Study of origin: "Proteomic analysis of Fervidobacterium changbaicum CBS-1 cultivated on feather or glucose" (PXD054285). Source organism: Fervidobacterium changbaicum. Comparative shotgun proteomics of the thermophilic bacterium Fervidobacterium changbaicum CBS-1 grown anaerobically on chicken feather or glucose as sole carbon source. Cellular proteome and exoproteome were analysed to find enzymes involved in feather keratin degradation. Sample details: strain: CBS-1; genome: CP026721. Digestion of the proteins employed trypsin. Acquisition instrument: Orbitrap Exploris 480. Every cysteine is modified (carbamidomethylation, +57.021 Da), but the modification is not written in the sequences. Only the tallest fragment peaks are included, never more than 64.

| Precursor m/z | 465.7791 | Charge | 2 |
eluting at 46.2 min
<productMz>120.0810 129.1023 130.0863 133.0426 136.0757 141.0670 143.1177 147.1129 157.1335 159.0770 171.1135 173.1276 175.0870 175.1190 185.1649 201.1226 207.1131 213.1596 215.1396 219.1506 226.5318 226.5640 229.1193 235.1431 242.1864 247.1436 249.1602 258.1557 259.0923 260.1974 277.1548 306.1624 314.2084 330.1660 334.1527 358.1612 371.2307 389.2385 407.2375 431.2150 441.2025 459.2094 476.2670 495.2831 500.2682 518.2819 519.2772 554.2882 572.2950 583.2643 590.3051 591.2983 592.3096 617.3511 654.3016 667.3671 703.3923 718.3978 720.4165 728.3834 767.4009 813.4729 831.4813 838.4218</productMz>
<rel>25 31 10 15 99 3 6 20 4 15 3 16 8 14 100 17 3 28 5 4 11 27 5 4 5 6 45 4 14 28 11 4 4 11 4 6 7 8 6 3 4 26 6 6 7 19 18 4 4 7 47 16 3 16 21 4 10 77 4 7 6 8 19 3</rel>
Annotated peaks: 147.1129 (y1); 260.1974 (y2); 389.2385 (y3); 518.2819 (y4); 617.3511 (y5); 718.3978 (y6); 831.4813 (y7); 213.1596 (b2); 314.2084 (b3); 129.1023 (y1-H2O); 130.0863 (y1-NH3); 242.1864 (y2-H2O); 371.2307 (y3-H2O); 500.2682 (y4-H2O); 813.4729 (y7-H2O); 407.2375 (y7-H2O^2); 185.1649 (a2); 330.1660 (int. TVE); 358.1612 (int. VEE); 459.2094 (int. TVEE)
Leading candidate: VLTVEEIK - confident
Modifications: none | Formula: C42H75N9O14 | Monoisotopic mass: 929.5433 Da | Explained intensity: 45% | Cleavages seen: 7 of 7 | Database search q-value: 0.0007 | From protein: Peptidase M3 (CBS1_05135, A0AAE5XBJ8) | Protein positions: 176-183 | Measured neutral mass: 929.544 Da | Residues the ladder does not order: none